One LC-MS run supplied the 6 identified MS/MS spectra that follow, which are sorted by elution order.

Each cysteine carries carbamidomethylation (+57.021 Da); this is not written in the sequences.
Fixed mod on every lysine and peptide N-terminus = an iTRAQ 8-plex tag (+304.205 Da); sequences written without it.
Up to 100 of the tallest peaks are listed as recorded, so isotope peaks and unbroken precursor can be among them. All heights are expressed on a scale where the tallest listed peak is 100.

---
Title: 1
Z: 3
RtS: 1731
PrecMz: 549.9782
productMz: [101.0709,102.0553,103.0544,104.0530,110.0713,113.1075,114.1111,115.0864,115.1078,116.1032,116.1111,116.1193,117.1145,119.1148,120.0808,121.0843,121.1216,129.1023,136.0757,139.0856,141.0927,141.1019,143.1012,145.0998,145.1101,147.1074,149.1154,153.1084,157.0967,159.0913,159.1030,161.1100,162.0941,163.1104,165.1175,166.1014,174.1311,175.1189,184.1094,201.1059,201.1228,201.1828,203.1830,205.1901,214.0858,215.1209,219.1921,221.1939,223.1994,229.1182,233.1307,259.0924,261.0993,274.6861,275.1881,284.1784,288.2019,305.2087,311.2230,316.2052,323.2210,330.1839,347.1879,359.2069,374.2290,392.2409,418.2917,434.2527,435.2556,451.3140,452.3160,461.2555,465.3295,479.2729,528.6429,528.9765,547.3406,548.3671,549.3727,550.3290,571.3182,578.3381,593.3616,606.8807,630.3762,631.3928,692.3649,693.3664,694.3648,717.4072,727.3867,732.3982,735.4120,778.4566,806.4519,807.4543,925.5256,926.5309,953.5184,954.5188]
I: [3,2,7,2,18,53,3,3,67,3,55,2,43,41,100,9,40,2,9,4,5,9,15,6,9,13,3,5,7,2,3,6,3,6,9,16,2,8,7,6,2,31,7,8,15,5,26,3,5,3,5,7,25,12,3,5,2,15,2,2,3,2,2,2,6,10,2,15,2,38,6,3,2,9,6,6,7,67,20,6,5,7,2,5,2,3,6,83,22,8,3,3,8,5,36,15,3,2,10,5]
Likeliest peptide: SSVDLFM(+15.99)PK
How sure: near certain, 99%
Chemical formula: C60[13C]14H122N16[15N]2O21S
Bond coverage: 8 of 8
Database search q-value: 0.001
Order taken from the database: none
Marked peaks:
y1+ 451.3140
y2+ 548.3671
y2++ 274.6861
b1+ 392.2409
b2+ 479.2729
b3+ 578.3381
b4+ 693.3664
b5+ 806.4519
b6+ 953.5184
a5+ 778.4566
a6+ 925.5256
precursor-CH4SO+++ 528.6429
immonium M 104.0530
cleaved tag 305.2087
tag reporter 113.1075
tag reporter 114.1111
tag reporter 115.1078
tag reporter 116.1032
tag reporter 116.1111
tag reporter 116.1193
tag reporter 117.1145
tag reporter 119.1148
tag reporter 121.1216
y2++ M+1 275.1881
y1+ M+1 452.3160
precursor-CH4SO+++ M+1 528.9765
y2+ M+1 549.3727
b4+ M+1 694.3648
b5+ M+1 807.4543
a6+ M+1 926.5309
b6+ M+1 954.5188

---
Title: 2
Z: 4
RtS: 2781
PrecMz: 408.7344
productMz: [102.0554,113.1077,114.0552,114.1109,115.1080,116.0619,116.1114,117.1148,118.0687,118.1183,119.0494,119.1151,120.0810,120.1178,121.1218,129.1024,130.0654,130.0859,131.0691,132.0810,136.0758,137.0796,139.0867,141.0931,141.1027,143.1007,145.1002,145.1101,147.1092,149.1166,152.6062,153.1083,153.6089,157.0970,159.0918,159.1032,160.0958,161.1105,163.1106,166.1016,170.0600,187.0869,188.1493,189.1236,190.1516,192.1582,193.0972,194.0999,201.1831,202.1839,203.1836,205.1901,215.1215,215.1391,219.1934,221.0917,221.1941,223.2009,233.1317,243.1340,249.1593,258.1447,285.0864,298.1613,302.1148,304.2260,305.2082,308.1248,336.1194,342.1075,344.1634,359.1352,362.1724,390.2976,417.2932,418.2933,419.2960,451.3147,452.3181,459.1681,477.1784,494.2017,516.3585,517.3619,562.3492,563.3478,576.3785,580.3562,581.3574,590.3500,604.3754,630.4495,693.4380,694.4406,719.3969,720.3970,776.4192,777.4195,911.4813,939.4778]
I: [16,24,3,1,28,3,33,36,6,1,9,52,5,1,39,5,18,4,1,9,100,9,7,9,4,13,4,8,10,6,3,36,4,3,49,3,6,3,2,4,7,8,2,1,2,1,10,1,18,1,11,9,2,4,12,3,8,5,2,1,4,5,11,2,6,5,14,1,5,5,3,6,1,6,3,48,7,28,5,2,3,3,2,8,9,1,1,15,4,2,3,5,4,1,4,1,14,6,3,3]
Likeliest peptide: LWDGYLEK
How sure: near certain, 99%
Chemical formula: C63[13C]14H118N16[15N]2O20
Bond coverage: 7 of 7
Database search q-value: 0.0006
Order taken from the database: none
Marked peaks:
y1+ 451.3147
y2+ 580.3562
y3+ 693.4380
b1+ 418.2933
b2+ 604.3754
b3+ 719.3969
b4+ 776.4192
b5+ 939.4778
y2-H2O+ 562.3492
a1+ 390.2976
a2+ 576.3785
a5+ 911.4813
internal GY-CO 193.0972
internal LE-CO 215.1391
internal GY 221.0917
internal LE 243.1340
internal WDG 359.1352
immonium E 102.0554
immonium Y 136.0758
immonium W 159.0918
cleaved tag 305.2082
tag reporter 113.1077
tag reporter 114.1109
tag reporter 115.1080
tag reporter 116.1114
tag reporter 117.1148
tag reporter 118.1183
tag reporter 119.1151
tag reporter 120.1178
tag reporter 121.1218
immonium Y M+1 137.0796
immonium W M+1 160.0958
internal GY-CO M+1 194.0999
b1+ M+1 419.2960
y1+ M+1 452.3181
y2-H2O+ M+1 563.3478
y2+ M+1 581.3574
y3+ M+1 694.4406
b3+ M+1 720.3970
b4+ M+1 777.4195

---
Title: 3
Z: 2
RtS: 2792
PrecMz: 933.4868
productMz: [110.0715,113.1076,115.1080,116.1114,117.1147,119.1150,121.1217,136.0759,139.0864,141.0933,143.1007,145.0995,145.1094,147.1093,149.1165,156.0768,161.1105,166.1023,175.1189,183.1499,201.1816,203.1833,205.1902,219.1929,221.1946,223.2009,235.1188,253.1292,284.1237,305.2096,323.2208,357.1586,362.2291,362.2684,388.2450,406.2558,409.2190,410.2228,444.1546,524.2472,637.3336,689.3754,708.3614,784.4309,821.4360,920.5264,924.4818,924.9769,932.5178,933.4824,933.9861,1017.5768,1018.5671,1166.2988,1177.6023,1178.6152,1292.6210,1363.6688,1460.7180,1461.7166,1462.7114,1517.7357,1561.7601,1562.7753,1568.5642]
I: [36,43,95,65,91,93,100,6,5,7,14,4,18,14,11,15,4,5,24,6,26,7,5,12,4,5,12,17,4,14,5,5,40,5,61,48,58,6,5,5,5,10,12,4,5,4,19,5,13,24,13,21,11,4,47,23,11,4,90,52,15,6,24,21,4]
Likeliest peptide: TPADCPVIAIDSFR
How sure: near certain, 99%
Chemical formula: C75[13C]7H132N21[15N]O25S
Bond coverage: 12 of 13
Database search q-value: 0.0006
Order taken from the database: S12-F13
Marked peaks:
y1+ 175.1189
y3+ 409.2190
y4+ 524.2472
y5+ 637.3336
y6+ 708.3614
y7+ 821.4360
y8+ 920.5264
y9+ 1017.5768
y10+ 1177.6023
y11+ 1292.6210
y12+ 1363.6688
y13+ 1460.7180
b1+ 406.2558
b4+ 689.3754
precursor-H2O++ 924.4818
internal PAD 284.1237
internal CPV 357.1586
internal PADC 444.1546
cleaved tag 305.2096
tag reporter 113.1076
tag reporter 115.1080
tag reporter 116.1114
tag reporter 117.1147
tag reporter 119.1150
tag reporter 121.1217
y3+ M+1 410.2228
precursor-H2O++ M+1 924.9769
y10+ M+1 1178.6152
y13+ M+1 1461.7166
y13+ M+2 1462.7114

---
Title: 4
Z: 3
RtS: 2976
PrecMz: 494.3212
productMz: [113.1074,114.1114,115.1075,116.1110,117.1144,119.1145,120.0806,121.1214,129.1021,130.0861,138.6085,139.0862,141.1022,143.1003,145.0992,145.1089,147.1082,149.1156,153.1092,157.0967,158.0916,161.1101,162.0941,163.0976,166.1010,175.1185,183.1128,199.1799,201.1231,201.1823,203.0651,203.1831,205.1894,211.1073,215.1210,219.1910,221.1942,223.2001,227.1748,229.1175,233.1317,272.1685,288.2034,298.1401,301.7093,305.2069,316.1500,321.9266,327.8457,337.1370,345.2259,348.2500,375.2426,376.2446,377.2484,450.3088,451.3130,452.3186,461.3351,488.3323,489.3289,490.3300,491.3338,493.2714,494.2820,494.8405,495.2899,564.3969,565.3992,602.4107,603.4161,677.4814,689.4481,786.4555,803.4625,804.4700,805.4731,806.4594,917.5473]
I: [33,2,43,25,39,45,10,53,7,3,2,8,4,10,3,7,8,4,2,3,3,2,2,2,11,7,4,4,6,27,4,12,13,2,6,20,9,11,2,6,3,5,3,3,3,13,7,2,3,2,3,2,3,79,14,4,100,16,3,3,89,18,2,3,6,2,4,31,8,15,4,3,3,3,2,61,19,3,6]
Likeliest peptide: AIISDLIK
How sure: near certain, 99%
Chemical formula: C54[13C]14H121N15[15N]2O18
Bond coverage: 7 of 7
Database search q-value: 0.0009
Order taken from the database: none
Marked peaks:
y1+ 451.3130
y2+ 564.3969
y3+ 677.4814
b1+ 376.2446
b2+ 489.3289
b3+ 602.4107
b4+ 689.4481
b5+ 804.4700
b6+ 917.5473
b5-H2O+ 786.4555
a1+ 348.2500
a2+ 461.3351
internal IS-H2O 183.1128
internal II-CO 199.1799
internal IS 201.1231
internal SD 203.0651
internal II 227.1748
internal DL 229.1175
internal ISD 316.1500
cleaved tag 305.2069
tag reporter 113.1074
tag reporter 114.1114
tag reporter 115.1075
tag reporter 116.1110
tag reporter 117.1144
tag reporter 119.1145
tag reporter 121.1214
b1+ M+1 377.2484
y1+ M+1 452.3186
b2+ M+1 490.3300
b2+ M+2 491.3338
y2+ M+1 565.3992
b3+ M+1 603.4161
b5+ M+1 805.4731

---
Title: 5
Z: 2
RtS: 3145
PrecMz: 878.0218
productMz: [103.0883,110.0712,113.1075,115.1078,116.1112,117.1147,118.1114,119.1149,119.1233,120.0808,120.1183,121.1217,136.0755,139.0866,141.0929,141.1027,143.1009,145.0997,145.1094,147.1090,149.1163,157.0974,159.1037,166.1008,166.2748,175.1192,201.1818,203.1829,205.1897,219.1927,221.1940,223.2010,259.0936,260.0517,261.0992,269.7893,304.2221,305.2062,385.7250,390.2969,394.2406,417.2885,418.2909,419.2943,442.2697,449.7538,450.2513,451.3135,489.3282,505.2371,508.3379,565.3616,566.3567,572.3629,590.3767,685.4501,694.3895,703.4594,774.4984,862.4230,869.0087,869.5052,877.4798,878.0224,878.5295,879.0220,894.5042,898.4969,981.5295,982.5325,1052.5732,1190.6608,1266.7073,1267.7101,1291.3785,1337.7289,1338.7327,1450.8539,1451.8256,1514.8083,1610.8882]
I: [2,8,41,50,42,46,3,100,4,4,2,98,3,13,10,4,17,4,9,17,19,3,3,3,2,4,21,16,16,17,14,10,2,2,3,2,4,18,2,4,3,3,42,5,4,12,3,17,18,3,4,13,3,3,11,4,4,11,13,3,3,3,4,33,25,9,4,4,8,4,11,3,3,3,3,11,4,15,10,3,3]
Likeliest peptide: IATLASSLEGGK
How sure: near certain, 99%
Chemical formula: C63[13C]14H135N19[15N]2O24
Bond coverage: 10 of 11
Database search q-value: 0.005
Order taken from the database: S7-L8
Marked peaks:
y1+ 451.3135
y2+ 508.3379
y3+ 565.3616
y4+ 694.3895
y6+ 894.5042
y7+ 981.5295
y8+ 1052.5732
y10+ 1266.7073
y11+ 1337.7289
b1+ 418.2909
b2+ 489.3282
b3+ 590.3767
b4+ 703.4594
b5+ 774.4984
b9+ 1190.6608
b3-H2O+ 572.3629
b4-H2O+ 685.4501
a1+ 390.2969
precursor-H2O++ 869.0087
precursor++ 878.0224
tag reporter 113.1075
tag reporter 115.1078
tag reporter 116.1112
tag reporter 117.1147
tag reporter 118.1114
tag reporter 119.1149
tag reporter 120.1183
tag reporter 121.1217
b1+ M+1 419.2943
precursor-H2O++ M+1 869.5052
precursor++ M+1 878.5295
y7+ M+1 982.5325
y10+ M+1 1267.7101
y11+ M+1 1338.7327

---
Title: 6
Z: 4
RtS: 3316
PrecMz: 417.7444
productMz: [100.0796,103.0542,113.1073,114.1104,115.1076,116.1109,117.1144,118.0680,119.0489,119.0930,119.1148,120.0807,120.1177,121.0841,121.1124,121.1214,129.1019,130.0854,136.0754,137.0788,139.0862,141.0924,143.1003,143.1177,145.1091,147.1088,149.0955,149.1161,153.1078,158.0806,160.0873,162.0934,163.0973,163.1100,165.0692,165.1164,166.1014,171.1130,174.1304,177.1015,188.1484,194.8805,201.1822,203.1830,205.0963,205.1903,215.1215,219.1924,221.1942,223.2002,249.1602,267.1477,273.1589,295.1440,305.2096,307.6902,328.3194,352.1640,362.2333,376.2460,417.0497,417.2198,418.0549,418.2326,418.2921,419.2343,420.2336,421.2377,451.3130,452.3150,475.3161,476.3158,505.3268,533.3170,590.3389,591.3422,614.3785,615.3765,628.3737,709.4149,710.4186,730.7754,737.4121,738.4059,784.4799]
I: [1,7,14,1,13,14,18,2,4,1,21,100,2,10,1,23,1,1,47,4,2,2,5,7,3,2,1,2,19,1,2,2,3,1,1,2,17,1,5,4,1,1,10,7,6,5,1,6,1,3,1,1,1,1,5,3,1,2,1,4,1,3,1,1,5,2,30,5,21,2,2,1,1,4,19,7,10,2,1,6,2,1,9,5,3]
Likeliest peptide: DLGFFGIYK
How sure: near certain, 99%
Chemical formula: C67[13C]14H122N16[15N]2O19
Bond coverage: 7 of 8
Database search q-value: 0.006
Order taken from the database: G6-I7
Marked peaks:
y1+ 451.3130
y2+ 614.3785
y2++ 307.6902
y4+ 784.4799
b1+ 420.2336
b2+ 533.3170
b3+ 590.3389
b4+ 737.4121
a2+ 505.3268
a4+ 709.4149
internal GF-CO 177.1015
internal GF 205.0963
internal GFF 352.1640
immonium Y 136.0754
cleaved tag 305.2096
tag reporter 113.1073
tag reporter 114.1104
tag reporter 115.1076
tag reporter 116.1109
tag reporter 117.1144
tag reporter 119.1148
tag reporter 120.1177
tag reporter 121.1124
tag reporter 121.1214
immonium Y M+1 137.0788
b1+ M+1 421.2377
y1+ M+1 452.3150
b3+ M+1 591.3422
y2+ M+1 615.3765
a4+ M+1 710.4186

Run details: Digestion was done with trypsin. Data acquired on Q Exactive.